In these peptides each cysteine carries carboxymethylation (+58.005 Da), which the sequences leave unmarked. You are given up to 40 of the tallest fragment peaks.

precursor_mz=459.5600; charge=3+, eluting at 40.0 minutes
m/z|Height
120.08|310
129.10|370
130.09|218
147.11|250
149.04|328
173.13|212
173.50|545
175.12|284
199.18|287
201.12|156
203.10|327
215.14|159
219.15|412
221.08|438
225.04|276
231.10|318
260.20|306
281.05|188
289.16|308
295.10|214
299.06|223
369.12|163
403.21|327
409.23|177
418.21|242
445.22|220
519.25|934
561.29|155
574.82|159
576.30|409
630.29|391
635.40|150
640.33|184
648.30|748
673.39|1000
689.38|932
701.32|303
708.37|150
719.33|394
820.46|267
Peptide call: ASLEGSLAETENR
Match probability: 0.99
Modified residues: none
Theoretical neutral mass: 1375.6579 Da
Error: +0.2 ppm
Precursor neutral mass: 1375.658 Da
Order not shown by the fragments: A1-L7
Explained peaks: y1 = 175.12, y2 = 289.16, y3 = 418.21, y4 = 519.25, y5-H2O = 630.29, b7-H2O = 640.33, y5 = 648.30, y6-H2O = 701.32, y6 = 719.33

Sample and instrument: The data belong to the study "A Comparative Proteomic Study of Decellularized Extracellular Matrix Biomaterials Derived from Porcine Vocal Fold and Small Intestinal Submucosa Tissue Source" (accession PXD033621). The sample was taken from Sus scrofa. Digest: trypsin. Instrument used: Orbitrap Fusion.